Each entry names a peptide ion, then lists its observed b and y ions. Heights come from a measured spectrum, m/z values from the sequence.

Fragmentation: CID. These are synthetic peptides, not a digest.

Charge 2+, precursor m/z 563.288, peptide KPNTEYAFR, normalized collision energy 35
175.119 40 y1
226.155 120 b2
285.648 20 b5^2
322.187 150 y2
340.198 40 b3
393.224 80 y3
402.698 30 b7^2
441.246 50 b4
450.714 50 y7^2
476.232 130 b8^2
499.241 949 y8^2
556.288 360 y4
570.288 40 b5
685.330 280 y5
733.352 50 b6
786.378 490 y6
804.389 80 b7
900.421 599 y7
951.457 120 b8
997.474 999 y8

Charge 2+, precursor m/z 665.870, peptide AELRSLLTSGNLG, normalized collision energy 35
360.188 20 y4
447.220 70 y5
470.272 40 b4
548.267 160 y6
557.304 40 b5
565.830 30 y11^2
571.812 210 b11^2
628.354 999 b12^2
630.351 30 y12^2
670.388 20 b6
783.472 240 b7
861.468 20 y9
884.520 170 b8
971.552 80 b9
1028.573 20 b10
1142.616 70 b11

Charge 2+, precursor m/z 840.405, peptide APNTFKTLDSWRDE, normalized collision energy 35
283.140 10 b3
384.188 50 b4
419.188 50 y3
460.709 20 y7^2
531.256 90 b5
575.280 40 y9^2
605.268 80 y4
648.815 30 y10^2
659.351 90 b6
692.300 999 y5
699.338 180 y11^2
709.365 110 b12^2
756.360 170 y12^2
760.399 60 b7
766.878 490 b13^2
804.886 310 y13^2
807.327 300 y6
873.483 70 b8
920.411 290 y7
988.510 509 b9
1021.458 819 y8
1075.542 40 b10
1149.553 490 y9
1261.621 30 b11
1296.622 190 y10
1397.670 150 y11
1511.713 60 y12

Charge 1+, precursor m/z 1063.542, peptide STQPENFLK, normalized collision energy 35
407.265 40 y3
521.308 160 y4
543.241 20 b5
650.351 20 y5
657.284 20 b6
747.404 999 y6
804.352 120 b7
875.462 30 y7
917.436 120 b8
976.510 20 y8

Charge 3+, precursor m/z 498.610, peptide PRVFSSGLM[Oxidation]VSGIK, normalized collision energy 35
147.113 42 y1
250.653 28 b4^2
254.161 28 b2
260.197 28 y2
294.169 83 b5^2
317.218 180 y3
325.681 208 y6^2
337.685 42 b6^2
353.230 42 b3
366.195 139 b7^2
382.223 236 y7^2
404.250 430 y4
410.733 236 y8^2
422.737 486 b8^2
454.250 208 y9^2
503.319 111 y5
545.789 291 b10^2
571.300 28 y11^2
587.330 153 b5
589.305 236 b11^2
617.816 97 b12^2
620.834 14 y12^2
650.354 999 y6
674.362 708 b6
698.884 14 y13^2
731.383 361 b7
763.438 83 y7
820.460 97 y8
844.468 125 b8
907.492 28 y9